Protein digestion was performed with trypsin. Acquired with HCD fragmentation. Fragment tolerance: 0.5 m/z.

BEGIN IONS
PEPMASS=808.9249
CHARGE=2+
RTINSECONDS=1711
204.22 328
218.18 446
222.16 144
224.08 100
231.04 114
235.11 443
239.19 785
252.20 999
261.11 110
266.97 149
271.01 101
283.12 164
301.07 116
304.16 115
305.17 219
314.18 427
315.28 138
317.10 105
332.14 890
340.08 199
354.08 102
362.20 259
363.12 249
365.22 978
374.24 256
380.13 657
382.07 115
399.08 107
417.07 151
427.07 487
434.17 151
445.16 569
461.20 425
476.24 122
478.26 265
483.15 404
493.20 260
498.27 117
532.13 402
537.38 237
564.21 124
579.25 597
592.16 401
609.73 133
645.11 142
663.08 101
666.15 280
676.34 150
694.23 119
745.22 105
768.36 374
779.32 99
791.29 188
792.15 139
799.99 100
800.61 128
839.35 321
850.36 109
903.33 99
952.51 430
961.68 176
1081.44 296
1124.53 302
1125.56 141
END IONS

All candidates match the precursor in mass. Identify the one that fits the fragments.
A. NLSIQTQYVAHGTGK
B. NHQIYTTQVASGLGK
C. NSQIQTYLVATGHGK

B (NHQIYTTQVASGLGK). Matched b and y ions per candidate: 5 for A, 11 for B and 1 for C.

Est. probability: 99%
Identified fragments: {"204.22": "y2 +GK", "317.10": "y3 +L", "374.24": "y4 +G", "461.20": "y5 +S", "532.13": "y6 +A", "1124.53": "y11", "252.20": "b2 +NH", "380.13": "b3 +Q", "493.20": "b4 +I", "235.11": "b2-NH3", "362.20": "b3-H2O", "476.24": "b4-NH3", "224.08": "a2", "799.99": "prec-H2O++", "1125.56": "y11 13C"}